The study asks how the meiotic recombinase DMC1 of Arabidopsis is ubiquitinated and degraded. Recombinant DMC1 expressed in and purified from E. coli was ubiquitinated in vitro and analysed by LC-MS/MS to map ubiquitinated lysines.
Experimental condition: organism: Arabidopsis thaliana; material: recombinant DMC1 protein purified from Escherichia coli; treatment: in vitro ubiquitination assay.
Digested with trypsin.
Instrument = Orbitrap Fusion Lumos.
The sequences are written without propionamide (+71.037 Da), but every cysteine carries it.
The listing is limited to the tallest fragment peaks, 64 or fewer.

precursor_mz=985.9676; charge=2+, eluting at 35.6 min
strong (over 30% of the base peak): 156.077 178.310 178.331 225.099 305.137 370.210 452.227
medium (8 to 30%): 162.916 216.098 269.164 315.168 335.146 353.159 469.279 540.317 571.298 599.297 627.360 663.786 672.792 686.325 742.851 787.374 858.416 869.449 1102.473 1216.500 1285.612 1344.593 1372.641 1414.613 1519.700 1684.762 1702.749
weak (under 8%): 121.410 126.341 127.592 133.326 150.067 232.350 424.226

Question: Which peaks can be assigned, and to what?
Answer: 156.077 y(1), 216.098 int. SQ, 225.099 b(2), 269.164 y(2), 315.168 int. SQV, 335.146 b(3)-H2O, 353.159 b(3), 370.210 y(3), 452.227 b(4), 469.279 y(4), 540.317 y(5), 571.298 a(5), 599.297 b(5), 663.786 b(12)-H2O(2+), 672.792 b(12)(2+), 686.325 b(6), 787.374 b(7), 858.416 b(8), 869.449 y(8), 1102.473 b(10), 1285.612 y(12), 1344.593 b(12), 1372.641 y(13), 1414.613 b(13)-NH3, 1519.700 y(14), 1684.762 b(16)-H2O, 1702.749 b(16)

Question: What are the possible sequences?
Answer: HSQVFSTAEDNQSAVTIH
ID confidence: 99%